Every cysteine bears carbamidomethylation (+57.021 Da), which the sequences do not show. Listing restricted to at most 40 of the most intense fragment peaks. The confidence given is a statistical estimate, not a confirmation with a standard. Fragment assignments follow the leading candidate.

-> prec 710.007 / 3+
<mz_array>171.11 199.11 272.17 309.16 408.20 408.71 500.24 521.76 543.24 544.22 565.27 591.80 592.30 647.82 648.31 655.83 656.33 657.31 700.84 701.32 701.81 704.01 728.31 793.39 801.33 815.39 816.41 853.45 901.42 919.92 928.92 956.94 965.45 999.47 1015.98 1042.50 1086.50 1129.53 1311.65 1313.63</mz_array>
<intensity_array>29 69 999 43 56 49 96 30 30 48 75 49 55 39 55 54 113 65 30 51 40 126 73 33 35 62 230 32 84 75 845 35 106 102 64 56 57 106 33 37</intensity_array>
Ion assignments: 272.17 [y_2]; 928.92 [b_17 2+]; 704.01 [precursor-H2O 3+]; 965.45 [y_17 2+]; 1129.53 [b_10]; 999.47 [y_9]; 500.24 [y_9 2+]; 901.42 [y_16 2+]; 919.92 [b_17-H2O 2+]; 565.27 [b_10 2+]; 199.11 [b_2]; 657.31 [b_12 2+]; 1015.98 [y_18 2+]; 815.39 [y_7]; 1086.50 [y_10]; 408.20 [y_7 2+]; 1042.50 [b_9]; 648.31 [b_12-H2O 2+]; 655.83 [y_12-NH3 2+]; 544.22 [int(PTTED)]; 309.16 [b_3-H2O]; 1313.63 [b_12]; 801.33 [b_7]; 956.94 [y_17-NH3 2+]; 793.39 [y_14 2+]; 521.76 [b_9 2+]; 543.24 [b_5]; 171.11 [a_2]
Top candidate: PTQSEEEKLSPSPTTEDPR, secure
Theoretical neutral mass: 2126.9968 Da; Cleavages seen: 9 of 18

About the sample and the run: Conditions of this sample: run type: standard. MS/MS fragmentation: HCD. Material: synthetic peptides.